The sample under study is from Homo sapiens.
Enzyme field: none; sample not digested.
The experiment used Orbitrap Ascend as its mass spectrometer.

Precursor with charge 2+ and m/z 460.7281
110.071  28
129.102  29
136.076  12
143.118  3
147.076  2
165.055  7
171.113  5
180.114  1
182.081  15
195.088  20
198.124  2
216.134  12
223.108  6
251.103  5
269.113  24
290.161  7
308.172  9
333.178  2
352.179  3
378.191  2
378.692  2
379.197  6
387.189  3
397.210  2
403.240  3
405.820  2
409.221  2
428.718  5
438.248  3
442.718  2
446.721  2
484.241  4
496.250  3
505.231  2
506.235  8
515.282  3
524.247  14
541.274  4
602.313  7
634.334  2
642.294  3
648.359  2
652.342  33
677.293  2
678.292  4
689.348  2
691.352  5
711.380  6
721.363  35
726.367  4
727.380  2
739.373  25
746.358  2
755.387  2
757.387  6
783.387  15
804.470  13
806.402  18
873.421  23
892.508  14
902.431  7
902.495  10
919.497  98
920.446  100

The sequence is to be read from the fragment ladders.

The precursor has m/z 460.7281 and charge 2+, which gives a neutral mass of 919.442 Da.

y ions, from the C-terminus, starting at water plus a proton (19.018):
y1 182.081: +163.063 = Y
y2 269.113: +87.032 = S
y3 397.210: +128.097 = K
y4 484.241: +87.031 = S
y6 726.367: +242.126 = a gap, perhaps E + L/I, or K + N
y7 783.387: +57.020 = G
Step from the last y ion to MH+: 137.06 = H

Beginning at a proton (1.007), read the b ions from the N-terminus:
b2 195.088: +194.081 = a gap, perhaps G + H
b3 308.172: +113.084 = L/I
b5 524.247: +216.075 = a gap, perhaps C + L/I, or D + T, or E + S
b6 652.342: +128.095 = K
b7 739.373: +87.031 = S
Subtract the last b ion from the whole peptide (MH+, less water): 163.07 = Y

b 308.172 plus y 484.241 differs from the neutral mass plus two protons by 129.04 = E

With a calculated mass of 919.440 Da, HGIESKSY is the matched peptide. Note that the steps do not separate L from I.

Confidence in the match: very high, 99%
Explained peaks:
| m/z | ion |
|---|---|
| 920.45 | p |
| 721.36 | b7-H2O |
| 652.34 | b6 |
| 110.07 | imm. H |
| 739.37 | b7 |
| 269.11 | y2 |
| 195.09 | b2 |
| 182.08 | y1 |
| 783.39 | y7 |
| 524.25 | b5 |
| 136.08 | imm. Y |
| 308.17 | b3 |
| 506.24 | b5-H2O |
| 290.16 | b3-H2O |
| 379.20 | y3-H2O |
| 711.38 | a7 |
| 251.10 | y2-H2O |
| 484.24 | y4 |
| 726.37 | y6 |
| 387.19 | int GIES |
| 496.25 | a5 |
| 397.21 | y3 |
| 634.33 | b6-H2O |